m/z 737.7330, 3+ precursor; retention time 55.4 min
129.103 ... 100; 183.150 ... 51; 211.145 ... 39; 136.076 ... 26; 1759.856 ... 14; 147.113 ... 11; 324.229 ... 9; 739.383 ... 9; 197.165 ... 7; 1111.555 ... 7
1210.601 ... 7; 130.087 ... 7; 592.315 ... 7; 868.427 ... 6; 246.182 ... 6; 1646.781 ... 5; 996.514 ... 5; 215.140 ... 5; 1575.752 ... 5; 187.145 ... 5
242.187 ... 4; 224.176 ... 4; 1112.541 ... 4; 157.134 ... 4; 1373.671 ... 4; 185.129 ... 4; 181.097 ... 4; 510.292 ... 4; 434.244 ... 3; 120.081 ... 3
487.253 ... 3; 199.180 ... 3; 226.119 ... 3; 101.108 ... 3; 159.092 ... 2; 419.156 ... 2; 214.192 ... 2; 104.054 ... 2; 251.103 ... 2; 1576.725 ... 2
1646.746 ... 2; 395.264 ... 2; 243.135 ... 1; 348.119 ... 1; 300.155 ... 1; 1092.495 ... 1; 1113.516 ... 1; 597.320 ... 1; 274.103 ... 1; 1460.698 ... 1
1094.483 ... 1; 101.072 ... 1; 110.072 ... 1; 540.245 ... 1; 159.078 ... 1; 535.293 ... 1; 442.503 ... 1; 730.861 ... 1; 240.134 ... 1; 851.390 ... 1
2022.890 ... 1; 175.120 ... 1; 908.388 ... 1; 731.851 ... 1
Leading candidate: KIPIIADSYVDKEFGTGMVK [0.99]
Modified residues: none | Calculated monoisotopic mass: 2210.1657 Da | Error: +5.2 ppm | Backbone bonds with an ion: 15 of 19 | Residues whose order the peaks leave open: K1-I2, P3-I4, Y9-V10, G17-M18
Labelled peaks: a1 = 101.108 | immonium M = 104.054 | immonium F = 120.081 | y1-H2O = 129.103 | y1-NH3 = 130.087 | immonium Y = 136.076 | y1 = 147.113 | a2 = 214.192 | b2-H2O = 224.176 | b2 = 242.187 | y2 = 246.182 | int. ADS = 274.103 | int. IAD = 300.155 | int. IPI = 324.229 | int. PIIA = 395.264 | y4 = 434.244 | int. PIIAD = 510.292 | y5 = 535.293 | y6 = 592.315 | y13^2 = 730.861 | y7 = 739.383 | y8-NH3 = 851.390 | y8 = 868.427 | y9 = 996.514 | y10 = 1111.555 | y12 = 1373.671 | y13 = 1460.698 | y14 = 1575.752 | y15 = 1646.781 | y16 = 1759.856

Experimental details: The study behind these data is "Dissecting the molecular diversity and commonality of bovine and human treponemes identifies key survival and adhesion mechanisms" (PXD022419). The sample: material: cell pellet. Enzymatic digestion was performed using trypsin. Measured on Q Exactive.